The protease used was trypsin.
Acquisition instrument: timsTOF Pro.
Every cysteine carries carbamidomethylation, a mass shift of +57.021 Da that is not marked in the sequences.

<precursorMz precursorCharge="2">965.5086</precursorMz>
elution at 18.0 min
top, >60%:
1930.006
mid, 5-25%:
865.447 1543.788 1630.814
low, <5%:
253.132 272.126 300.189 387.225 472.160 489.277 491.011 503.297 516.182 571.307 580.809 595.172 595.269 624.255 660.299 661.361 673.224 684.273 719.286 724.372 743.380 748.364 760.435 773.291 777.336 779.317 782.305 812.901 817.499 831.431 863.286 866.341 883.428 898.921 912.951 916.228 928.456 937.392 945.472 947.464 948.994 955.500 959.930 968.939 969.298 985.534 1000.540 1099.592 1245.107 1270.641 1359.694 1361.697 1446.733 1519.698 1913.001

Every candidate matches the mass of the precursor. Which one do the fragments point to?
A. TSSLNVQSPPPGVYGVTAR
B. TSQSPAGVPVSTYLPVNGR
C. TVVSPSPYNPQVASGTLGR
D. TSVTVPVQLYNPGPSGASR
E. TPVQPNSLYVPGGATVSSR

The answer is TVVSPSPYNPQVASGTLGR, option C.

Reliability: secure, 99%
Peaks accounted for: {"parent": 1930.006, "y16": 1630.814, "y15": 1543.788, "y17^2": 865.447, "y7": 661.361, "y13": 1359.694, "y10": 985.534, "b9-NH3": 928.456, "b6": 571.307, "y11": 1099.592, "y14": 1446.733, "b8": 831.431, "b9": 945.472, "b4": 387.225, "y5": 503.297, "y8": 760.435, "int SPS": 272.126, "b3": 300.189}